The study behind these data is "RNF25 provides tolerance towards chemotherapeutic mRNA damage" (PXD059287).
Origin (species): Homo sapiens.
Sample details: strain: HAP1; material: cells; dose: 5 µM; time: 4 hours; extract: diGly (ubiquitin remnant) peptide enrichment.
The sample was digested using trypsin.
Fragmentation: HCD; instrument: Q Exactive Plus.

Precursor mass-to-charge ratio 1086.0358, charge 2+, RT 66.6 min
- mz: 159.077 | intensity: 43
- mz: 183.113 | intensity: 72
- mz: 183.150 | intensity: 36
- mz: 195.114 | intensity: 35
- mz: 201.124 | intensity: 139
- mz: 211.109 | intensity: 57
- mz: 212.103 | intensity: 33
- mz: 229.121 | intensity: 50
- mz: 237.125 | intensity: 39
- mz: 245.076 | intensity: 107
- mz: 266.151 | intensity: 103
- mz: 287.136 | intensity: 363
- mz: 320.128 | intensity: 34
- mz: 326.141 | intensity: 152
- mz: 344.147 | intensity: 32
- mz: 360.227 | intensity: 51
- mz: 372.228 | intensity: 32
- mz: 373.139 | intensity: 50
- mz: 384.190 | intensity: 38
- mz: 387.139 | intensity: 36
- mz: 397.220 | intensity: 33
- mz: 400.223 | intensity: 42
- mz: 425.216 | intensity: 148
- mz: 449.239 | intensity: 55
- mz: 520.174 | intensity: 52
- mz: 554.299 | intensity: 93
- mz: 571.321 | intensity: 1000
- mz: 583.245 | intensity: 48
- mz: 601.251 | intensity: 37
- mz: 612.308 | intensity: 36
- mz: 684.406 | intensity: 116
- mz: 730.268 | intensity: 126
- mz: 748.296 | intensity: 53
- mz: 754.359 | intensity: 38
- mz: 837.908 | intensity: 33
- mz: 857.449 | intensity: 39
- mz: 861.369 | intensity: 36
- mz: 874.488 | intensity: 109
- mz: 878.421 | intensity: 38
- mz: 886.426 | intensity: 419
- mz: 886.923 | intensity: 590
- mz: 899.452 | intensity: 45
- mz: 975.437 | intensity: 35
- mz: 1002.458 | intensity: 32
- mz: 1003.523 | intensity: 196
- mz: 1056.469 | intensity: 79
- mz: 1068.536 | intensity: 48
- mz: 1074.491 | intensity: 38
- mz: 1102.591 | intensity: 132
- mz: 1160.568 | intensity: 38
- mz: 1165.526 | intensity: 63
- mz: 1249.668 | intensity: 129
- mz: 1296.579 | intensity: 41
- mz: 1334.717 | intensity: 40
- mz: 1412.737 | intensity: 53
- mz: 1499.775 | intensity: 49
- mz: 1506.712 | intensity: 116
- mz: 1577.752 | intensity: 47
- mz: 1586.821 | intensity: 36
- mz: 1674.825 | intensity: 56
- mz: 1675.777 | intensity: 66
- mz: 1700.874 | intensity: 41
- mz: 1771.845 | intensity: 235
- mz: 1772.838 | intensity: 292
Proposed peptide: TGQIPPAPIMYENFYSSQK
Estimated confidence: near certain, 99%
Calculated mass: 2170.0405 Da; Cleavages seen: 11 of 18; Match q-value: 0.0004; From protein: Proline-serine-threonine phosphatase-interacting protein 2 (PSTPIP2, Q9H939); Organism: Homo sapiens; Residues the ladder does not order: T1-G2, P8-I9, E12-F14, S16-K19
Fragment ions: 449.239 y4, 612.308 y5, 1002.458 y8, 1165.526 y9, 1296.579 y10, 1506.712 y12, 1577.752 y13, 1674.825 y14, 837.908 y14++, 1771.845 y15, 886.426 y15++, 159.077 b2, 287.136 b3, 400.223 b4, 372.228 a4, 266.151 internal-PPA, 886.923 y15++ M+1, 1772.838 y15 M+1